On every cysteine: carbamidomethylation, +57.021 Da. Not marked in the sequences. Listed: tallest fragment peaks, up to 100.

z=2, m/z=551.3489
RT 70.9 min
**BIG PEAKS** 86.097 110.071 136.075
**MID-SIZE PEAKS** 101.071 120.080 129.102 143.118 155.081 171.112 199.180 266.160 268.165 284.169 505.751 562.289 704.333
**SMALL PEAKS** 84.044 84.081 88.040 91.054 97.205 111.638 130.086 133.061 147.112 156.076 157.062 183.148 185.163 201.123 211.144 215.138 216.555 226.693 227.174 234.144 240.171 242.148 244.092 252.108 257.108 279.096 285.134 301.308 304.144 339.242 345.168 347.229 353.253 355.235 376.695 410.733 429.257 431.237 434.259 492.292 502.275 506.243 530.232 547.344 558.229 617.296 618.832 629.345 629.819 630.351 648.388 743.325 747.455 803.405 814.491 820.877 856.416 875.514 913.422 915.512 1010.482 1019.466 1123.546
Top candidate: LLQVTISLSK
Probability correct: 0.98
Calculated monoisotopic mass: 1100.6805 Da; Share of listed intensity explained: 29%; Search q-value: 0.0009; Species: Homo sapiens; Neutral mass: 1100.683 Da; Termini: one end was not made by the enzyme
Ions assigned:
ion	m/z
L/I immonium	86.097
a2	199.180
Q immonium	101.071
y1-H2O	129.102
y7	747.455
y1	147.112
y4	434.259
b2	227.174
K-NH3 immonium	84.081
y6	648.388
y8	875.514
Q-NH3 immonium	84.044
b3	355.235
y2	234.144
y1-NH3	130.086
y5	547.344
y8-H2O++	429.257
y3	347.229

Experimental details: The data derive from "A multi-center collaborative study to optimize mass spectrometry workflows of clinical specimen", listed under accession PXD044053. Taxon: Homo sapiens. Protein digestion was performed with trypsin. Dissociation method: HCD.